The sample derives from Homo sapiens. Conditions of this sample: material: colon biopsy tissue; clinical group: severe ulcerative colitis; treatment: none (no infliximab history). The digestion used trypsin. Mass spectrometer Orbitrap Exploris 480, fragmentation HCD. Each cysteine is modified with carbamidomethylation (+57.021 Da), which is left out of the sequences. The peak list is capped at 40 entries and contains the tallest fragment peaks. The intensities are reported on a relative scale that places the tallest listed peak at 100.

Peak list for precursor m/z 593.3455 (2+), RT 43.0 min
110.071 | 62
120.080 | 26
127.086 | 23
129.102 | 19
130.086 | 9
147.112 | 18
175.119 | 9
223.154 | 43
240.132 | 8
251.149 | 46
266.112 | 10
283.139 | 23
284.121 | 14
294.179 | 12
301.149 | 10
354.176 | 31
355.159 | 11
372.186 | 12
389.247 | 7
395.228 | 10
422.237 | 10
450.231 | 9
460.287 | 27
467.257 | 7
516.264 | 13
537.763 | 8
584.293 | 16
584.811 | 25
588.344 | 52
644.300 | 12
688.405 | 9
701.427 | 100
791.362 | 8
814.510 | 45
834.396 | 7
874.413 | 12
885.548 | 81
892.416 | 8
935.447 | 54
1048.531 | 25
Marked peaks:
ion	m/z
y(1) +R	175.119
y(3) +TL	389.247
y(4) +A	460.287
y(5) +Q	588.344
y(6) +L	701.427
y(7) +I	814.510
y(8) +A	885.548
b(2) +EK[Carbamyl]	301.149
b(3) +A	372.186
b(2)-H2O	283.139
b(2)-NH3	284.121
b(3)-H2O	354.176
b(3)-NH3	355.159
b(4)-H2O	467.257
Shortlist:
* EK[Carbamyl]AILQATLR | very likely, 85%
* [Carbamyl]-EKAILQATLR | long shot, 5%
Mass error: -9.5 ppm
Explained intensity: 46%
Organism: Homo sapiens
Precursor neutral mass: 1184.676 Da
Order taken from the database: E1-K2, T8-L9